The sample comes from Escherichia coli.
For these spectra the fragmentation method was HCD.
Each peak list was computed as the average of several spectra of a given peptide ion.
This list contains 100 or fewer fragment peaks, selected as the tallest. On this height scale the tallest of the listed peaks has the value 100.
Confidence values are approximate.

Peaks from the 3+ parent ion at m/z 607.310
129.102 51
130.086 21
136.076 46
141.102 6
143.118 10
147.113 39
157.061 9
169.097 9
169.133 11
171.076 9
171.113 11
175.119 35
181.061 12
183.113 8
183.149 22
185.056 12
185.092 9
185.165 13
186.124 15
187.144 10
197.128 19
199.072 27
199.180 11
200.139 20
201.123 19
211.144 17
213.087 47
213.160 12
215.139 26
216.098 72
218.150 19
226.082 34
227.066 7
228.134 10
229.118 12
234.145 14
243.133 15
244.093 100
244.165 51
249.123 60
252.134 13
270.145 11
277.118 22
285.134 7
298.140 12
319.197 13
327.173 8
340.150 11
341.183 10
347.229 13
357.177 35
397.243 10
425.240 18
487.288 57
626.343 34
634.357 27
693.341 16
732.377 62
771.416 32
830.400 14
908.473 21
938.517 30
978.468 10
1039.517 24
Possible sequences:
- NELPDLVMHHFPATAK	99%
Modified residues: none; Taxon: Escherichia coli; Residues whose order the peaks leave open: N1-E2, P4-D5, L6-V7, P12-A13
Assigned peaks:
129.102	y1-H2O
130.086	y1-NH3
141.102	PA-CO internal
147.113	y1
169.097	PA internal
183.149	LP-CO internal
185.092	PD-CO internal
185.165	LV-CO internal
200.139	y2-H2O
201.123	y2-NH3
211.144	LP internal
213.087	PD internal
213.160	LV internal
215.139	EL-CO internal
216.098	a2
218.150	y2
226.082	b2-H2O
227.066	b2-NH3
229.118	DL internal
243.133	EL internal
244.093	b2
252.134	PAT-H2O internal
270.145	PAT internal
285.134	HF internal
319.197	y3
340.150	b3-NH3
341.183	PATA internal
357.177	b3
425.240	PDLV internal
487.288	y5
626.343	y11²⁺
634.357	y6
693.341	PDLVMH internal
732.377	y13²⁺
771.416	y7
908.473	y8
1039.517	y9